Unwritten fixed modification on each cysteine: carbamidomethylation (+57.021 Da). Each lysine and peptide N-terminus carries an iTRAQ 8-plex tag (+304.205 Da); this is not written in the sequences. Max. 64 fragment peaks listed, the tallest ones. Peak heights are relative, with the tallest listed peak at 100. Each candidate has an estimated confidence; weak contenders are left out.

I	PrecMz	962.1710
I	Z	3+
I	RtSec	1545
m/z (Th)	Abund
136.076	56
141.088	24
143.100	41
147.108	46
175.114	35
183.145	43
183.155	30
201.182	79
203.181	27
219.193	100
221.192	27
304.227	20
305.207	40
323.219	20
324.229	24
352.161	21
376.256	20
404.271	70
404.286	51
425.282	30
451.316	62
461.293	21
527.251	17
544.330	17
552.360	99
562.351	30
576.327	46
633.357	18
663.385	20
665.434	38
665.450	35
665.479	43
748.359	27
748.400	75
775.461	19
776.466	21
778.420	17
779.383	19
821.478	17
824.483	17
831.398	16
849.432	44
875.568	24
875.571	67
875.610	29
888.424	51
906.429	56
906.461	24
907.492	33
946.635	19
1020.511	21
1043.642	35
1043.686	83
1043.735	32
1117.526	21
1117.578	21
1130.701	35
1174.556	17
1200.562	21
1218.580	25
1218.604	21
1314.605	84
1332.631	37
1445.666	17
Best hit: VGDGDTGPNTGGMGAYSPAPILTK (99%)
Calculated monoisotopic mass: 2883.4898 Da | Error: +0.5 ppm | Precursor neutral mass: 2883.491 Da | Residues whose order the peaks leave open: D5-T6, P8-N9, M13-Y16, P20-I21
Assignments:
mz,ion
136.076,immonium Y
324.229,y3-18(2+)
404.286,b1
451.316,y1
461.293,b2
552.360,y2
576.327,b3
633.357,b4
665.450,y3
849.432,b6
875.571,y5
888.424,b7-18
906.461,b7
946.635,y6
1043.686,y7
1117.526,b9
1117.578,y20-18(2+)
1130.701,y8
1200.562,b10-18
1218.580,b10
1314.605,b12-18
1332.631,b12
1445.666,b13-18

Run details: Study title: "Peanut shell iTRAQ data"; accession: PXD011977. Sample origin: Arachis hypogaea. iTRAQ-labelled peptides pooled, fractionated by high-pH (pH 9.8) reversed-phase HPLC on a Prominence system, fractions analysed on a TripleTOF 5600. The sample: run type: fraction series; material: shell; extract: high-pH reversed-phase peptide fraction; itraq channels: mixed treatment conditions. The enzyme used for digestion was trypsin. The instrument used was TripleTOF 5600.